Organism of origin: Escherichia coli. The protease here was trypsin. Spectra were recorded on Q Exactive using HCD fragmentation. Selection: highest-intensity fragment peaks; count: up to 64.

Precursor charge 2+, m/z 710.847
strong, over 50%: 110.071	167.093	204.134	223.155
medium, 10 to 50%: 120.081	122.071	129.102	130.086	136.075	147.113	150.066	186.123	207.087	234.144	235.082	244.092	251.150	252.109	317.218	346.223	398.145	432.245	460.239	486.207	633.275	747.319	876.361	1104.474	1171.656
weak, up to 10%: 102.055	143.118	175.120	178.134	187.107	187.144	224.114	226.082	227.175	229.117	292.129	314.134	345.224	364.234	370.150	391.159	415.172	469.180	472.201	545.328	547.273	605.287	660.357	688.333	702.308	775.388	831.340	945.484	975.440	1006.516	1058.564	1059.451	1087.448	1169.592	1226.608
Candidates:
  (cam)-HGYAFNELDLGK - 0.65
  H(cam)GYAFNELDLGK - 0.25
Protein's organism: Escherichia coli; Precursor neutral mass: 1419.679 Da
Annotated peaks (best match): a1 (167.093), immonium H (110.071), y2 (204.134), immonium Y (136.075), y1-H2O (129.102), b2 (252.109), y3 (317.218), y1 (147.113), y1-NH3 (130.086), b9 (1104.474), b4 (486.207), b7 (876.361), y2-H2O (186.123), y4 (432.245), b5 (633.275), b6 (747.319), int. NE (244.092), immonium F (120.081), b3 (415.172), immonium E (102.055), a2 (224.114), y11-NH3²⁺ (605.287), y11 (1226.608), y5 (545.328), int. GYA (292.129), y2-NH3 (187.107), y9 (1006.516), y10 (1169.592), int. NELD (472.201), int. LD (229.117), b9-NH3 (1087.448), int. FNE (391.159), int. NE-H2O (226.082)